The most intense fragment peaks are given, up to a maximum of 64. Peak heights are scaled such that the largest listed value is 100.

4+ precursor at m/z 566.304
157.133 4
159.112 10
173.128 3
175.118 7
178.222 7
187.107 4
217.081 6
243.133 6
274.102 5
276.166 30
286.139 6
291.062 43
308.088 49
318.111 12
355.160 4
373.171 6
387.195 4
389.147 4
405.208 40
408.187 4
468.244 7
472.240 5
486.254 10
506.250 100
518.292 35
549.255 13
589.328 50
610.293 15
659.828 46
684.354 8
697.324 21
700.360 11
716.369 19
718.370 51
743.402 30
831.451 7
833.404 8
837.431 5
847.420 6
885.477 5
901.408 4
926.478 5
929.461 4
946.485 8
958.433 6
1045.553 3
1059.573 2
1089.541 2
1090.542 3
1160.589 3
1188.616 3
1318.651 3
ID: unknown

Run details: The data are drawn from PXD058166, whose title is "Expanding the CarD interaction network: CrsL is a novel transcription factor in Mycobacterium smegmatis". Sample organism: Mycolicibacterium smegmatis. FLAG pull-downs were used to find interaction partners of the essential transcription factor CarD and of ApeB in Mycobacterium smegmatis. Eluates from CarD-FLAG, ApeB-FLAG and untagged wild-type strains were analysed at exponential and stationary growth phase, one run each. Recorded for this sample: material: cells; genotype: CarD-FLAG; treatment: anhydrotetracycline induction; dose: 1 ng/mL anhydrotetracycline; time: exponential phase (6 h); medium: Middlebrook 7H9 with 0.2% glycerol and 0.05% Tween 80; extract: anti-FLAG immunoprecipitation eluate. For digestion, trypsin was used. Run on Orbitrap Fusion Lumos, fragmented with HCD.